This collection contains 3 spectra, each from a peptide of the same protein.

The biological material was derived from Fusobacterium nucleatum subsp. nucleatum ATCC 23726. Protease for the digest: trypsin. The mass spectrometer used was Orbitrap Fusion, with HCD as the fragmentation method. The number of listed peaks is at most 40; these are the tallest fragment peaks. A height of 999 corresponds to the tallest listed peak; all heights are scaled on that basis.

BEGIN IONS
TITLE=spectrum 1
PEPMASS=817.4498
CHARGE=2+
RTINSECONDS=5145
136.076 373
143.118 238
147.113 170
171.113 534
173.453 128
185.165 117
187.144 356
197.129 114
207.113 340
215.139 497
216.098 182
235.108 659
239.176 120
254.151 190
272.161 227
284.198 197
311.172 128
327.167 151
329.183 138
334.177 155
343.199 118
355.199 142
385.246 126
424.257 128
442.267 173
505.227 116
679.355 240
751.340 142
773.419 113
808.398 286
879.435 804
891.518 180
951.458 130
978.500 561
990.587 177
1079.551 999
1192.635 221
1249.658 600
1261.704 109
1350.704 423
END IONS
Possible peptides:
#1 VALTGLTVAENFRDK, probability 0.99
Fragment annotation: 147.11: y1, 679.36: y5, 808.40: y6, 879.44: y7, 978.50: y8, 1079.55: y9, 1192.64: y10, 1249.66: y11, 1350.70: y12, 171.11: b2, 284.20: b3, 385.25: b4, 442.27: b5, 424.26: b5-H2O, 143.12: a2, 187.14: internal LT-CO, 197.13: internal LT-H2O, 215.14: internal LT, 254.15: internal LTG-H2O, 272.16: internal LTG, 343.20: internal ALTG

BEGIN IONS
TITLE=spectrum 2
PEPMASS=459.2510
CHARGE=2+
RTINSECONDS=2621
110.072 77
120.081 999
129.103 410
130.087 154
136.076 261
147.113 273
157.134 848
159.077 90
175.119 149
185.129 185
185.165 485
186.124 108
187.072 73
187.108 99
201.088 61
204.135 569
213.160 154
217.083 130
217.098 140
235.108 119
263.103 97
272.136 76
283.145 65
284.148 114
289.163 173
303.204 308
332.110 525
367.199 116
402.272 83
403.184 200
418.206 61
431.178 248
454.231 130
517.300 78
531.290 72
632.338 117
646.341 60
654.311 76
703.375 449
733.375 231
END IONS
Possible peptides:
#1 ALSEDVVGK, probability 0.99
Fragment annotation: 147.11: y1, 204.14: y2, 303.20: y3, 402.27: y4, 517.30: y5, 646.34: y6, 733.38: y7, 185.13: b2, 129.10: y1-H2O, 130.09: y1-NH3, 186.12: y2-H2O, 187.11: y2-NH3, 157.13: a2, 332.11: internal SED, 431.18: internal SEDV

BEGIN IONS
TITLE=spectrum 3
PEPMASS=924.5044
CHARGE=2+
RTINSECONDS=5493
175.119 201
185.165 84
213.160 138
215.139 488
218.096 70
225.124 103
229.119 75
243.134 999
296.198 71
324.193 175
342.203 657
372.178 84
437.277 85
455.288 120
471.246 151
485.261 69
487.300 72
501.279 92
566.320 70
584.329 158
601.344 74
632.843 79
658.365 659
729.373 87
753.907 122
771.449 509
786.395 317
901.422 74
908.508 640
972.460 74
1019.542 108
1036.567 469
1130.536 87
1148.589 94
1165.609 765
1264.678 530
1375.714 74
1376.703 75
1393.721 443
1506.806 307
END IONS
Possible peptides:
#1 ELVLEVEQHLGNNVVR, probability 0.99
Fragment annotation: 175.12: y1, 487.30: y4, 601.34: y5, 658.37: y6, 771.45: y7, 908.51: y8, 1036.57: y9, 1165.61: y10, 1264.68: y11, 632.84: y11^2, 1393.72: y12, 1506.81: y13, 753.91: y13^2, 243.13: b2, 342.20: b3, 455.29: b4, 584.33: b5, 1019.54: y9-NH3, 1148.59: y10-NH3, 1375.71: y12-H2O, 1376.70: y12-NH3, 225.12: b2-H2O, 324.19: b3-H2O, 437.28: b4-H2O, 566.32: b5-H2O, 729.37: b13-H2O^2, 215.14: a2, 185.17: internal LV-CO, 213.16: internal LV, 229.12: internal EV, 471.25: internal LEVE

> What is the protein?
ATP synthase subunit beta (atpD, Q8RGE2).

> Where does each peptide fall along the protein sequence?
ELVLEVEQHLGNNVVR (37-52), VALTGLTVAENFRDK (219-233), ALSEDVVGK (344-352).

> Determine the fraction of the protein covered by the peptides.
40 of 462 residues (9%).